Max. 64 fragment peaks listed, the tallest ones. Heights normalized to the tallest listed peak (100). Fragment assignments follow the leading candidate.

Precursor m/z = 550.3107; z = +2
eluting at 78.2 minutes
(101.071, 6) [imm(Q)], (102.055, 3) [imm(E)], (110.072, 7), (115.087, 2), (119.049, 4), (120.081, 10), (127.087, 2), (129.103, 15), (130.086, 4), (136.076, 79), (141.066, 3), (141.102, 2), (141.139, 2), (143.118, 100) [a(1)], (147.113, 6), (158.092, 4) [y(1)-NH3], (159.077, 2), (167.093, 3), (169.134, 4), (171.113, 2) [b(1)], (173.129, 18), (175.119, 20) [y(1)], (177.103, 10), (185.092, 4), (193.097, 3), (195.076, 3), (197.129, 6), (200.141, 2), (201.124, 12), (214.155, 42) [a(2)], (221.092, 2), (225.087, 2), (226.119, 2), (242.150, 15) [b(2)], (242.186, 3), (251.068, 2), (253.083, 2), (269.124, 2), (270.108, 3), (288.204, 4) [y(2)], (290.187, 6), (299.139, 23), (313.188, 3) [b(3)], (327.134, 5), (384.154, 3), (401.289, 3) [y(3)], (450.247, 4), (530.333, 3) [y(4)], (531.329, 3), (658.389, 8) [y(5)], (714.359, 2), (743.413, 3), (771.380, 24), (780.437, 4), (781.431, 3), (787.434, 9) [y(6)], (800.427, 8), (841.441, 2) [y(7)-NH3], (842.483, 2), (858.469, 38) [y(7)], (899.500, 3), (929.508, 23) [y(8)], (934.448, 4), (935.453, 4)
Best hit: (+57.02)-LAAEQELIR - 85%
PTMs: carbamidomethylation on the N-terminus; Elemental formula: C47H82N14O16; Theoretical neutral mass: 1098.6033 Da; Share of listed intensity explained: 47%; Bonds covered: 8 of 8; Organism: Homo sapiens; Observed mass: 1098.607 Da

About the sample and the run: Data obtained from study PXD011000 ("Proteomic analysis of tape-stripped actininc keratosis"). Source organism: Homo sapiens. The study evaluates tape stripping of the stratum corneum as a non-invasive way to profile the skin proteome in actinic keratosis. Tape strips from lesional and normal skin of five patients were analysed by label-free LC-MS/MS, each in two technical replicate injections. Sample details: material: skin stratum corneum (tape strip); clinical group: actinic keratosis lesion. Digested with trypsin. MS instrument: Q Exactive | fragmentation: HCD.